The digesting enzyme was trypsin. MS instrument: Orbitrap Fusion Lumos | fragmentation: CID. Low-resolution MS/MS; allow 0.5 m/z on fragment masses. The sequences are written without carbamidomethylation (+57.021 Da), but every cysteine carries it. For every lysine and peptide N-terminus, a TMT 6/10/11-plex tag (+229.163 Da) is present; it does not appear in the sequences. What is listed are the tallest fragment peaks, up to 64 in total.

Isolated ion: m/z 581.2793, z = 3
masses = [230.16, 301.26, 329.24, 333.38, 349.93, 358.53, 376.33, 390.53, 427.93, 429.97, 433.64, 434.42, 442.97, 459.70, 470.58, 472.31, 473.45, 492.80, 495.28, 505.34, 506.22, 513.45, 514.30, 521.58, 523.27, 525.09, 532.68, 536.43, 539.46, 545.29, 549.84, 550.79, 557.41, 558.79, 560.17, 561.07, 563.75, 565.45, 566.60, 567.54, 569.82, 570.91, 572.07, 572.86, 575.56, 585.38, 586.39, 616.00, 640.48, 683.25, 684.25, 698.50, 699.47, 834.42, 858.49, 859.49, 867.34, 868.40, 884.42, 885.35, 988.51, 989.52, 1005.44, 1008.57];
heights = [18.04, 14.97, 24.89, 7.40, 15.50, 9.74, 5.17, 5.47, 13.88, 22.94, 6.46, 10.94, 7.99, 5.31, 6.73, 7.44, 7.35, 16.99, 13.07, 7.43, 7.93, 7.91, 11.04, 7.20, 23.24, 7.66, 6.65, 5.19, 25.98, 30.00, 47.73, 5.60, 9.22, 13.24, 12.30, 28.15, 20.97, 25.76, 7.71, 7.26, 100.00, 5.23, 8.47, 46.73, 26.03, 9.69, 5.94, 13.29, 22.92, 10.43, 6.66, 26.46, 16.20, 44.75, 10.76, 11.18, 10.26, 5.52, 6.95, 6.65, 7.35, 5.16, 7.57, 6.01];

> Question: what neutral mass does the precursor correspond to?
Computed: 1740.816 Da. Method: (m/z − 1.00728) × 3.

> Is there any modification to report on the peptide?
No reportable modification.

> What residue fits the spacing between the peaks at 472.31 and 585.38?
The match is leucine or isoleucine (L/I): gap 113.07, residue mass 113.08.

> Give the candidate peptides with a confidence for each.
ELLLCSNTSCCR, high, 98%

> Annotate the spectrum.
ion	m/z
b4(2+)	349.93
y7(2+)	442.97
b2	472.31
y3	495.28
a3	557.41
b8-H2O(2+)	572.07
precursor-H2O(3+)	575.56
b3	585.38
y5	683.25
b4	698.50
b5	858.49
y7-NH3	867.34
y7-NH3 isotope	868.40
y7	884.42

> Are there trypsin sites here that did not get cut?
There are none.

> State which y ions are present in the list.
y3, y5 and y7.

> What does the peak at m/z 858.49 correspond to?
The annotation at m/z 858.49 is b5, which stands for the first 5 residues (ELLLC), charge 1+.

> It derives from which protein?
DNA (cytosine-5)-methyltransferase 3B (DNMT3B, Q9UBC3), residues 486 to 497.